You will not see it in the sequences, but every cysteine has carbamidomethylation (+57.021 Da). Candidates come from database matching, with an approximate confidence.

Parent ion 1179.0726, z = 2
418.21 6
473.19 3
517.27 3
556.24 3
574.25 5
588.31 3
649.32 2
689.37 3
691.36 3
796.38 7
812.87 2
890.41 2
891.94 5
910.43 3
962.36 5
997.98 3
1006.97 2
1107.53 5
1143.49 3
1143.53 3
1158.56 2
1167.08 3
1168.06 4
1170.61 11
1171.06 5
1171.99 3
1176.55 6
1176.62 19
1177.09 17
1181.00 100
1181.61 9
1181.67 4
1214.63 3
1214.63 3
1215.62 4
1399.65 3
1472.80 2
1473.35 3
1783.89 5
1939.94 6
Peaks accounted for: 418.21 [y4], 517.27 [y5], 588.31 [y6], 689.37 [y7], 1214.63 [y12], 1783.89 [y17], 1143.53 [y23(2+)], 473.19 [b6], 574.25 [b7], 1143.49 [b12], 1939.94 [b20], 556.24 [b7-H2O]
Best hit: AAGGSETPWGQTPVTDLTAVGEGR
Certainty: 90%
Modified residues: none
Chemical formula: C100H157N29O37
Intensity explained: 16%
Backbone bonds with an ion: 8 of 23
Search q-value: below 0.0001

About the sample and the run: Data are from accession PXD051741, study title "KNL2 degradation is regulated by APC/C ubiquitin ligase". The analysed material came from Arabidopsis thaliana. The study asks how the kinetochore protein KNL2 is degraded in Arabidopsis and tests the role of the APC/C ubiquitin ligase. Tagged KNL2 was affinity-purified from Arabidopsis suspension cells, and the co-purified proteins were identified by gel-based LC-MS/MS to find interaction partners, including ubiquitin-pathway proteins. The digesting enzyme was trypsin. Recorded on maXis.